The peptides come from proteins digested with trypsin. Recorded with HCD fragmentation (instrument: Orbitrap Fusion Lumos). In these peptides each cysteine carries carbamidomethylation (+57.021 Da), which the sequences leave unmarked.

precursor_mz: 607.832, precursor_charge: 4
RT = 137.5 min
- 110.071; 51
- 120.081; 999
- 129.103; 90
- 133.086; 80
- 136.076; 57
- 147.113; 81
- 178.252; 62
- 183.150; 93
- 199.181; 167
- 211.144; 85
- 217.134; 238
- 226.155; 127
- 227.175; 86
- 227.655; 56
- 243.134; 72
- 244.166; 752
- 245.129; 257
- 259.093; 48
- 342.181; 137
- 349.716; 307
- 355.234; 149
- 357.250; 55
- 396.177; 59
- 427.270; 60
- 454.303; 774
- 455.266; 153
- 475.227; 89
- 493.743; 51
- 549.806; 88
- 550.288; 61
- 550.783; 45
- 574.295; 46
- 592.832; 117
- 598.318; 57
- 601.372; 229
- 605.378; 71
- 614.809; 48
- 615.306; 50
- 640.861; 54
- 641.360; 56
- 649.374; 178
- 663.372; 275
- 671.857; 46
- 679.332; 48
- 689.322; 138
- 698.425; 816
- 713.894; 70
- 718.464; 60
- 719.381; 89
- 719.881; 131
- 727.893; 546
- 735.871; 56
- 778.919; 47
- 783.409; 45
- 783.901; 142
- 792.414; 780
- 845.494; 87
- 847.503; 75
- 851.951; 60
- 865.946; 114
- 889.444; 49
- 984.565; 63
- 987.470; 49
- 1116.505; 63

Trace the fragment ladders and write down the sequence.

The precursor has m/z 607.832 and charge 4+, which gives a neutral mass of 2427.299 Da.

Here is the y series, read from the C-terminus and starting from water plus a proton (19.018):
y1 147.113: +128.095 = K
y2 244.166: +97.053 = P
y3 357.250: +113.084 = L/I
y4 454.303: +97.053 = P
y5 601.372: +147.069 = F
y6 698.425: +97.053 = P
y7 845.494: +147.069 = F
Taking the last y ion from MH+ leaves 1582.81 = a gap (residues unknown)

Stepping through the b ions from the N-terminus, beginning from a proton (1.007):
b2 227.175: +226.168 = a gap consistent with L/I + L/I
b3 355.234: +128.059 = Q
b5 605.378: +250.144 = a gap, perhaps H + L/I
b6 718.464: +113.086 = L/I
b7 847.503: +129.039 = E
b8 984.565: +137.062 = H

b 984.565 plus y 845.494 differs from the neutral mass plus two protons by 599.25 = a gap (residues unknown)

Sequence with mass gaps: (226.168 Da)Q(250.144 Da)LEH(599.25 Da)FPFPLPK. Read L as L or I.

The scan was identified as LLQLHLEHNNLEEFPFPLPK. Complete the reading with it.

LL weighs 226.168, for the gap of 226.168.
LH weighs 250.143, for the gap of 250.144.
NNLEE weighs 599.255, for the gap of 599.25.
Its calculated mass is 2427.295 Da, and the precursor gives 2427.299.

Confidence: 99%
Annotation:
y1: 147.11
y2: 244.17
y3: 357.25
y4: 454.30
y4 2+: 227.66
y5: 601.37
y6: 698.43
y6 2+: 349.72
y7: 845.49
b2: 227.18
b3: 355.23
b5: 605.38
b6: 718.46
b7: 847.50
b8: 984.57
b9 2+: 549.81
b11 2+: 663.37
b12 2+: 727.89
b13 2+: 792.41
b14 2+: 865.95
y1-H2O: 129.10
y2-H2O: 226.16
b10-NH3 2+: 598.32
b12-NH3 2+: 719.38
b13-H2O 2+: 783.41
b13-NH3 2+: 783.90
a2: 199.18
PL-CO internal: 183.15
PL internal: 211.14
FP-CO internal: 217.13
LE internal: 243.13
FP internal: 245.13
EE internal: 259.09
NNL internal: 342.18
PFPL internal: 455.27
imm H: 110.07
imm F: 120.08
b12-NH3 2+ M+1: 719.88